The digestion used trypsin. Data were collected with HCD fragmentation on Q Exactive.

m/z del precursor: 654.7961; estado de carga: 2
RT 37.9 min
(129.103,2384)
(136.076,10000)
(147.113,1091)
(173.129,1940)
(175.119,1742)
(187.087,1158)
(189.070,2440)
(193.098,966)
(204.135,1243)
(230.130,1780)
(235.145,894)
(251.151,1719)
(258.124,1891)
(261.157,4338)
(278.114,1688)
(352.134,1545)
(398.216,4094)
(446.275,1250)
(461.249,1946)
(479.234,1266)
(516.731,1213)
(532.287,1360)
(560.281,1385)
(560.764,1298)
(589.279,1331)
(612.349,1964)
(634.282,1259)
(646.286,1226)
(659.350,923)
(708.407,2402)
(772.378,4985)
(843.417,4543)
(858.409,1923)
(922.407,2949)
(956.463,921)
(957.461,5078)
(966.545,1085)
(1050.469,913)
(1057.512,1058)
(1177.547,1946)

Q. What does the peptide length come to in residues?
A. Number of residues: 12.

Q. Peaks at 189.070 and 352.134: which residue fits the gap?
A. A difference of 163.064 is observed; it matches tyrosine (Y), residue mass 163.063.

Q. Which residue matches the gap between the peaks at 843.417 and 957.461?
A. Taking the difference yields 114.044, in agreement with asparagine (N), residue mass 114.043.

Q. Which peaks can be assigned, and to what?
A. 147.11 [y1], 204.14 [y2], 261.16 [y3], 398.22 [y4], 612.35 [y6], 772.38 [y7], 843.42 [y8], 957.46 [y9], 479.23 [y9(2+)], 560.76 [y10(2+)], 1177.55 [y11], 589.28 [y11(2+)], 189.07 [b2], 352.13 [b3], 129.10 [y1-H2O], 646.29 [precursor-NH3(2+)], 251.15 [int(LH)], 278.11 [int(YN)], 136.08 [Imm-Y]

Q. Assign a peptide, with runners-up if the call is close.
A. MGYNAC[+57.0215]TLHGGK [secure]

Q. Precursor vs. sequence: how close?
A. Since the calculated m/z is 654.7948, the error works out to +2.0 ppm.

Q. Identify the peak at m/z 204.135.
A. The ion observed at m/z 204.135 is y2. It represents the last 2 residues (GK), charge 1+.